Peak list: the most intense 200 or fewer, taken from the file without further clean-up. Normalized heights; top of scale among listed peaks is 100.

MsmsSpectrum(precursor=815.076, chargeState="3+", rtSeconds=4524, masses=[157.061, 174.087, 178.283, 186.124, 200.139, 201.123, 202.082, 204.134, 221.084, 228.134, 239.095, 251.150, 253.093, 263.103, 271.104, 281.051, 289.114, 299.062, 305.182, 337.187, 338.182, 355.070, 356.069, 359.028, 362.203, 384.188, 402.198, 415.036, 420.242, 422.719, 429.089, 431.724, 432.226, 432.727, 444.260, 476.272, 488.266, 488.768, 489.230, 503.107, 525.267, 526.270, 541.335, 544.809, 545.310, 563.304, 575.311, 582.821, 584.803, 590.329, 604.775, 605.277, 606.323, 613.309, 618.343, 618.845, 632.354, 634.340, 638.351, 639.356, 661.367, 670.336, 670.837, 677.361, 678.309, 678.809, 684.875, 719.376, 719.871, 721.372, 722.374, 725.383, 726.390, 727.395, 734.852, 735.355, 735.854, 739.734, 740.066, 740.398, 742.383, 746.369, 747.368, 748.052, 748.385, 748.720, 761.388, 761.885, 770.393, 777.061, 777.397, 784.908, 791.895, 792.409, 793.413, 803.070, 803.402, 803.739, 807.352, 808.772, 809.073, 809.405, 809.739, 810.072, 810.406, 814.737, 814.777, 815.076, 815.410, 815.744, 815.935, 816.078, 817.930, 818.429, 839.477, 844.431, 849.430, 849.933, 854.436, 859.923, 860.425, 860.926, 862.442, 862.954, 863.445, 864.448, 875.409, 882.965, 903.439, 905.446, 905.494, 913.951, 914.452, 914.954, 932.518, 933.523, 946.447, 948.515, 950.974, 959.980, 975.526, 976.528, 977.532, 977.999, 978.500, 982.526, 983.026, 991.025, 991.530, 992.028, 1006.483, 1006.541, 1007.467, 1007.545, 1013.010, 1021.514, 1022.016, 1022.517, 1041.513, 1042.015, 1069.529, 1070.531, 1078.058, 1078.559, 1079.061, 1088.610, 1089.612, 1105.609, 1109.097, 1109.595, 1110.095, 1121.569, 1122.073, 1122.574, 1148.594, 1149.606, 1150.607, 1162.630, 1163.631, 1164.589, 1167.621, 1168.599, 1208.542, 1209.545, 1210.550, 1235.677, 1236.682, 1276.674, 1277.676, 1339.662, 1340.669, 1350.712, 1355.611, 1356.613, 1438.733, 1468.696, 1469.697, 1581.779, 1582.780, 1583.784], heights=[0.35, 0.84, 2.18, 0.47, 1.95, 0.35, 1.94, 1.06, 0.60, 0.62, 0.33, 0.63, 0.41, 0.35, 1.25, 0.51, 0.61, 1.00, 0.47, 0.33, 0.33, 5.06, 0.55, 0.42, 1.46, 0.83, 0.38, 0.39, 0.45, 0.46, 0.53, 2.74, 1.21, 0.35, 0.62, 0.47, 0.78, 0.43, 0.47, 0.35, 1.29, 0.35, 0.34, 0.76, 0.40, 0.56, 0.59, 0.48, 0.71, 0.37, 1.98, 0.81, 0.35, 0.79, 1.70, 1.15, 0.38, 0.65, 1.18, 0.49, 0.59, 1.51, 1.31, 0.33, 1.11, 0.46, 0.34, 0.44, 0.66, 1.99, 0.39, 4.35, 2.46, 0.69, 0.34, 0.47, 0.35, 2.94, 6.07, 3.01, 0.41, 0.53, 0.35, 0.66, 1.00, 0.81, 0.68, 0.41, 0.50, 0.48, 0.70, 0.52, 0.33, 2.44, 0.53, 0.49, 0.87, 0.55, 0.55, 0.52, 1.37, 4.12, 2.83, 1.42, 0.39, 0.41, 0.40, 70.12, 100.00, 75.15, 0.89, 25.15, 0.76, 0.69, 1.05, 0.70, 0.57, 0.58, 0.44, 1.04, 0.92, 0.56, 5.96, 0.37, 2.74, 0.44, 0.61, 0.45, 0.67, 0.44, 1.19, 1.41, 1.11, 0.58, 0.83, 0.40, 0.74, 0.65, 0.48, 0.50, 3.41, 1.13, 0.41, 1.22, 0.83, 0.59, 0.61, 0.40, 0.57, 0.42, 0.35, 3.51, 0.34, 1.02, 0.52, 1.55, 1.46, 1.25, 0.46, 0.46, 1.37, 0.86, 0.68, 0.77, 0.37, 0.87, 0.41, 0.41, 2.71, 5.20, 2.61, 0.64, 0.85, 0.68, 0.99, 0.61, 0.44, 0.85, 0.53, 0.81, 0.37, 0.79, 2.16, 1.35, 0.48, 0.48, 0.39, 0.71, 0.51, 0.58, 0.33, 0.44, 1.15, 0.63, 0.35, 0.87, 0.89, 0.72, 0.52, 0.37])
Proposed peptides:
#1 NSSLSKEEAFDFLIHSLYGTGK	99%
Modified residues: none
Formula: C110H167N27O36
Calculated mass: 2442.2067 Da
Backbone bonds with an ion: 20 of 21
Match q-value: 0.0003
Protein's organism: Bacillus subtilis
Observed mass: 2442.206 Da
Identified fragments: a2 = 174.09 | y2-18 = 186.12 | int SL = 201.12 | b2 = 202.08 | y2 = 204.13 | int IH = 251.15 | int FD = 263.10 | b3-18 = 271.10 | b3 = 289.11 | y3 = 305.18 | int IHS = 338.18 | y4 = 362.20 | b4-18 = 384.19 | b4 = 402.20 | y8-18^2 = 422.72 | y8^2 = 431.72 | y8^2+i = 432.23 | y8^2+2i = 432.73 | y9^2 = 488.27 | y9^2+i = 488.77 | b5 = 489.23 | y5 = 525.27 | y5+i = 526.27 | y10^2 = 544.81 | y10^2+i = 545.31 | b11^2 = 604.78 | b11^2+i = 605.28 | y11^2 = 618.34 | y11^2+i = 618.85 | y6 = 638.35 | y6+i = 639.36 | b12^2 = 678.31 | b12^2+i = 678.81 | y7 = 725.38 | y7+i = 726.39 | y7+2i = 727.40 | b13^2 = 734.85 | b13^2+i = 735.36 | b13^2+2i = 735.85 | b7 = 746.37 | b7+i = 747.37 | y20^3 = 748.05 | y20^3+i = 748.39 | y20^3+2i = 748.72 | y21^3 = 777.06 | y21^3+i = 777.40 | y14^2 = 784.91 | prec-18^3 = 809.07 | prec-17^3 = 809.41 | prec-17^3+i = 809.74 | prec-17^3+2i = 810.07 | prec-17^3+3i = 810.41 | prec^3 = 815.08 | prec^3+i = 815.41 | prec^3+2i = 815.74 | prec^3+3i = 816.08 | y8-18 = 844.43 | y15^2 = 849.43 | y15^2+i = 849.93 | b15^2 = 859.92 | b15^2+i = 860.43 | b15^2+2i = 860.93 | y8 = 862.44 | y8+i = 863.45 | y8+2i = 864.45 | b8 = 875.41 | b16^2 = 903.44 | y16-17^2 = 905.45 | y16^2 = 913.95 | y16^2+i = 914.45 | y16^2+2i = 914.95 | b9 = 946.45 | b17-18^2 = 950.97 | b17^2 = 959.98 | y9 = 975.53 | y9+i = 976.53 | y9+2i = 977.53 | y17^2 = 978.00 | y17^2+i = 978.50 | y18-17^2 = 1013.01 | y18^2 = 1021.51 | y18^2+i = 1022.02 | y18^2+2i = 1022.52 | b18^2 = 1041.51 | b18^2+i = 1042.02 | y19^2 = 1078.06 | y19^2+i = 1078.56 | y19^2+2i = 1079.06 | y10 = 1088.61 | y10+i = 1089.61 | y20^2 = 1121.57 | y20^2+i = 1122.07 | y20^2+2i = 1122.57 | b11 = 1208.54 | b11+i = 1209.55 | b11+2i = 1210.55 | y11 = 1235.68 | y11+i = 1236.68 | y12 = 1350.71 | b12 = 1355.61 | b12+i = 1356.61 | b13 = 1468.70 | b13+i = 1469.70 | b14 = 1581.78 | b14+i = 1582.78 | b14+2i = 1583.78

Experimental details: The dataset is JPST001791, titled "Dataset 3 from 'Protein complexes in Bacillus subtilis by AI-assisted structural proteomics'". The origin of the sample is Bacillus subtilis subsp. subtilis str. 168. Cells crosslinked in suspension with DSSO, lysed; soluble proteome fractionated by protein SEC into pools; tryptic digestion; crosslinked peptides enriched by SCX and separated by peptide SEC; Orbitrap Fusion Lumos or Q Exactive HF LC-MS/MS. Experimental condition: strain: 168; material: cells, soluble proteome; treatment: in-cell crosslinking with DSSO; extract: crosslinked peptides enriched by cation exchange and size exclusion chromatography. Proteins were proteolysed with trypsin. Acquired on Orbitrap Fusion Lumos.